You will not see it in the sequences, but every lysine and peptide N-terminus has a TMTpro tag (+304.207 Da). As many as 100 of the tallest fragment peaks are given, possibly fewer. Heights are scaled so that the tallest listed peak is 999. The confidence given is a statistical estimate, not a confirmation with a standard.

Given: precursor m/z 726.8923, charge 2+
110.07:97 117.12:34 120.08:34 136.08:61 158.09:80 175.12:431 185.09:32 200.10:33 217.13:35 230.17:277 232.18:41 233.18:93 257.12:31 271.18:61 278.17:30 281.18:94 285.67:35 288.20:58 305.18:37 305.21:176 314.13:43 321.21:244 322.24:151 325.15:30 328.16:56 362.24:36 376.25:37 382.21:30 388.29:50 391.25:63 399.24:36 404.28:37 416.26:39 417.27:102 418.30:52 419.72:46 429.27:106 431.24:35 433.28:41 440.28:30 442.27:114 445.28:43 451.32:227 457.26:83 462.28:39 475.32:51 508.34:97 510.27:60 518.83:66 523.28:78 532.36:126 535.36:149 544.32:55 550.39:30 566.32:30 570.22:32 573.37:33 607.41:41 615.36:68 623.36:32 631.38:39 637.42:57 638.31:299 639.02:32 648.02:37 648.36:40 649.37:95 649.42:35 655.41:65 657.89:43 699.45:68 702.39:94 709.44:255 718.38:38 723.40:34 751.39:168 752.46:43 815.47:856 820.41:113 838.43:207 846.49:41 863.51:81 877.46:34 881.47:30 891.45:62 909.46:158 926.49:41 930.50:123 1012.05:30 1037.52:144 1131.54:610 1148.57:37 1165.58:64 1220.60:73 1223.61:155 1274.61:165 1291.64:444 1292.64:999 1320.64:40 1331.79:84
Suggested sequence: W[+31.9898]DLSAQQIR - highly likely
Chemical formula: C57[13C]7H102N16[15N]2O20; Error: +0.5 ppm; Bond coverage: 8 of 8; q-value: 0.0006; Protein match: Thimet oligopeptidase (Thop1, Q8C1A5); Residues: 26-34; Measured neutral mass: 1451.770 Da
Fragment matches: 158.09: y1-NH3, 175.12: y1, 271.18: y2-NH3, 288.20: y2, 305.21: cleaved tag, 399.24: y3-NH3, 416.26: y3, 523.28: b1, 544.32: y4, 615.36: y5, 638.31: b2, 702.39: y6, 718.38: precursor-NH3++, 723.40: a3, 751.39: b3, 815.47: y7, 820.41: b4-H2O, 838.43: b4, 881.47: a5, 891.45: b5-H2O, 909.46: b5, 930.50: y8, 1037.52: b6, 1165.58: b7

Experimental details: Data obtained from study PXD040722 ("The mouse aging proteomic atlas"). The sample derives from Mus musculus. Conditions of this sample: strain: C57BL/6J; genotype: wild type; mixed in run: ages 6, 15, 24 and 30 months. Peptides were produced with trypsin as the protease. Acquired on Orbitrap Fusion Lumos.